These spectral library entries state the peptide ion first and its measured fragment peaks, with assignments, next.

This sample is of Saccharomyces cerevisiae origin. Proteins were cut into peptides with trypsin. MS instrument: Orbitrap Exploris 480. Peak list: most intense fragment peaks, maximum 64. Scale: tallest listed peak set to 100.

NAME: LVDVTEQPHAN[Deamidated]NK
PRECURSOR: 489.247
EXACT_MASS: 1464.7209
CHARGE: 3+
ProductMz  int [%]  annotation
1039.474  34  y9
1022.461  6  y9-NH3
1016.578  5
938.433  14  y8
885.365  11
809.389  11  y7
792.365  12  y7-NH3
791.386  7
779.340  5
735.383  6
730.311  5
681.330  44  y6
680.347  22
664.307  12  y6-NH3
663.325  11
627.302  11
584.278  10  y5
549.244  6
520.246  12  y9^2
471.276  8
459.223  5
447.220  14  y4
446.984  8
446.233  5
443.186  11
427.184  7
421.183  15  internal PHAN[Deamidated]
418.995  32
400.986  9
376.181  11  y3
368.196  8
353.218  5
340.676  5
328.187  9  b3
316.148  10  internal DVT
298.140  9  internal DVT-H2O
261.156  21  y2
254.151  9
235.119  10  internal PH
231.098  13  internal TE
228.136  6
215.103  26  internal VD
213.160  17  b2
213.086  6  internal TE-H2O
211.109  5
203.104  6  internal TE-CO
201.124  5  internal VT
200.140  7
187.108  68  internal VD-CO
185.165  100  a2
183.113  13  internal VT-H2O
175.119  6
173.128  7  internal VT-CO
171.114  5
169.134  15
149.044  6
147.113  14  y1
142.087  5
136.076  5
130.086  6  y1-NH3
129.102  32  y1-H2O
120.081  5
110.072  12  imm(H)
101.071  6  imm(Q)
P(correct): 0.95

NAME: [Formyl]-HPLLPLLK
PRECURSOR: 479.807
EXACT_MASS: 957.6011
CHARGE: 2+
ProductMz  int [%]  annotation
793.553  51  y7
699.414  12  b6
696.505  15  y6
671.423  6  a6
647.448  8  internal PLLPLL
602.289  7
586.338  7  b5
583.417  17  y5
534.367  11  internal PLLPL
489.280  52  b4
470.332  48  y4
465.811  13
461.286  8  a4
456.808  7
397.283  14  y7^2
376.200  19  b3
348.203  12  a3
324.229  20  internal PLL
263.113  15  b2
260.197  20  y2
235.118  8  a2
227.526  5
227.499  5
221.138  4
211.143  26  internal PL
211.122  5
183.150  12  internal PL-CO
177.113  36
175.097  4
166.061  67  b1
155.099  9
147.113  36  y1
146.094  5
138.066  13  a1
136.076  13
133.086  100
131.070  12
130.086  21  y1-NH3
129.102  26  y1-H2O
124.081  16
123.251  5
120.081  14
110.304  5
110.071  68  imm(H)
102.067  22
P(correct): 0.90

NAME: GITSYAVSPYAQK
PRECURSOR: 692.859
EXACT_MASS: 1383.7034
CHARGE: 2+
ProductMz  int [%]  annotation
1214.609  19  y11
1113.556  31  y10
1026.526  46  y9
863.462  96  y8
792.424  68  y7
676.334  5  y6-NH3
675.347  10  y6-H2O
646.327  4
606.324  100  y5
589.300  12  y5-NH3
588.315  4
575.278  5  b6-H2O
565.282  5
561.272  4
547.250  12
518.260  5
509.270  8  y4
504.242  7  b5-H2O
494.263  4
491.251  4
476.253  5
462.198  5
460.219  15  internal PYAQ
436.218  4
423.187  10  internal TSYA
421.207  5  internal SYAV
419.190  10  internal SPYA
403.196  6
390.203  6
359.193  4  b4
352.151  8  internal TSY
349.184  5
348.156  7  internal SPY
346.208  24  y3
341.182  21  b4-H2O
334.138  16  internal TSY-H2O
332.161  11  internal PYA
323.172  17
322.139  9  internal SYA
289.155  6
275.171  14  y2
272.160  19  b3
261.160  6
261.124  7  internal PY
258.144  14  y2-NH3
257.160  7  y2-H2O
254.150  15  b3-H2O
251.103  8  internal SY
235.108  8  internal YA
233.129  4  internal PY-CO
227.139  4
223.108  8  internal SY-CO
215.140  4  internal IT
207.113  4  internal YA-CO
200.103  4  internal AQ
189.087  8  internal TS
171.113  51  b2
171.077  15  internal TS-H2O
161.093  8  internal TS-CO
147.113  8  y1
143.118  73  a2
136.076  37  imm(Y)
130.086  5  y1-NH3
129.102  6  y1-H2O
P(correct): 0.99